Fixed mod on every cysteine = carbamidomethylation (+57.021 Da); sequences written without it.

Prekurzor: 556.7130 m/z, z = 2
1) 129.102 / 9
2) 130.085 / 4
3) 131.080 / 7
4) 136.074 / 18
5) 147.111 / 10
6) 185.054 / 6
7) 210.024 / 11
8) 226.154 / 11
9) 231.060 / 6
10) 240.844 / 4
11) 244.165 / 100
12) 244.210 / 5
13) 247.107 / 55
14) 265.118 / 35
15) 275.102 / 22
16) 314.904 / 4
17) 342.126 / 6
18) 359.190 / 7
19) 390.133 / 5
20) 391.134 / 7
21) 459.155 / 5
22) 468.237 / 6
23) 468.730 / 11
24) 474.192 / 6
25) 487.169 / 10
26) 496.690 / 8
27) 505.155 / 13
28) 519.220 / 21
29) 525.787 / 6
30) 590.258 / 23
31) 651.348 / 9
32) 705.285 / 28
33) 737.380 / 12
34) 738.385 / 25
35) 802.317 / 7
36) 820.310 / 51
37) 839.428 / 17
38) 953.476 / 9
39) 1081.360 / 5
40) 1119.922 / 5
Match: EYDDACDPK
Posterior probability: 99%
Competing matches: none close
PTMs: only the fixed ones | Chemical formula: C45H65N11O20S | Monoisotopic mass: 1111.4128 Da | Precursor mass error: -1.2 ppm | Bonds covered: 7 of 8 | Precursor neutral mass: 1111.411 Da
Matched peaks: {"129.10": "y1-H2O", "130.09": "y1-NH3", "136.07": "imm. Y", "147.11": "y1", "226.15": "y2-H2O", "231.06": "int(DD)", "244.17": "y2", "265.12": "a2", "275.10": "b2-H2O", "359.19": "y3", "505.16": "b4-H2O", "519.22": "y4", "590.26": "y5", "705.29": "y6", "820.31": "y7"}

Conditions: Proteins were subjected to digestion with trypsin. Spectra were recorded on LTQ Orbitrap Elite using HCD fragmentation.